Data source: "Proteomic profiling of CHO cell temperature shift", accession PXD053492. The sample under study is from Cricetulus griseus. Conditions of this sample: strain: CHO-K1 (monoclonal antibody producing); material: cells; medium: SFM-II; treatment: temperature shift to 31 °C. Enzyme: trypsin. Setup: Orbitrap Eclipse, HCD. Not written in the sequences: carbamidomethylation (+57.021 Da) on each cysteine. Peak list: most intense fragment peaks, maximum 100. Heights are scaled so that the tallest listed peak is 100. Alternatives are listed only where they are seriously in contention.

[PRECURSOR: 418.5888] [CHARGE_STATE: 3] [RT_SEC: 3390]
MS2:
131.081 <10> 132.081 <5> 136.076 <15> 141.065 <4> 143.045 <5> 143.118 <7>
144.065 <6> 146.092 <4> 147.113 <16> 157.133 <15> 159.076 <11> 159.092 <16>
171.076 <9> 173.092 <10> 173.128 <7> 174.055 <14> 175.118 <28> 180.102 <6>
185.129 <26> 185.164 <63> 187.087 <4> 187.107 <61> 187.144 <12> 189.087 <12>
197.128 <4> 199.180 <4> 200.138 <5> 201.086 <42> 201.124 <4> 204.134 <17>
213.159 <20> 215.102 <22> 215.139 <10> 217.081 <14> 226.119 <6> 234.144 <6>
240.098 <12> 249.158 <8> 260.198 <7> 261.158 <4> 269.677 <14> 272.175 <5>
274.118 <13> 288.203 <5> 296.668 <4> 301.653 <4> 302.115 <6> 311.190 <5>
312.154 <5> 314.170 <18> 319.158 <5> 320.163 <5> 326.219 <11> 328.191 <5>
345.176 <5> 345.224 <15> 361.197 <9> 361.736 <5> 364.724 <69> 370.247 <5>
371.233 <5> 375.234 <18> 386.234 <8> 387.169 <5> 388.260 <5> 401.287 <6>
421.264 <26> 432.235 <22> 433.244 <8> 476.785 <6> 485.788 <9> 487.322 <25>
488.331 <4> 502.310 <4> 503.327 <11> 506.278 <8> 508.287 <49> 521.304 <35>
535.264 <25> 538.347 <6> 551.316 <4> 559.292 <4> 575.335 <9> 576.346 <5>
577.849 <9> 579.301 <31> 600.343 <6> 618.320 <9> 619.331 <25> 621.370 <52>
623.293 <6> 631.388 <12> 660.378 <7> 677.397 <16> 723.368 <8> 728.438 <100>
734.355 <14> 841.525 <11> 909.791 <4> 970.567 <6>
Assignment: VLAELPQSLRK (confidence 0.99)
Calculated mass: 1252.7503 Da
Mass error: -4.6 ppm
Explained intensity: 30%
Cleavages seen: 8 of 10
Protein match: Ras-related protein Rab-34 (Rab34, A0A9J7K0Q7)
Location: 12-22
Taxon: Cricetulus griseus
Observed mass: 1252.745 Da
Residues whose order the peaks leave open: S8-R10
Peak assignments: 147.113: y(1), 185.164: a(2), 200.138: y(3)-NH3²⁺, 213.159: b(2), 314.170: int(LAE), 364.724: y(6)²⁺, 421.264: y(7)²⁺, 476.785: y(8)-H2O²⁺, 485.788: y(8)²⁺, 503.327: y(4), 521.304: y(9)²⁺, 577.849: y(10)²⁺, 631.388: y(5), 728.438: y(6), 841.525: y(7), 970.567: y(8)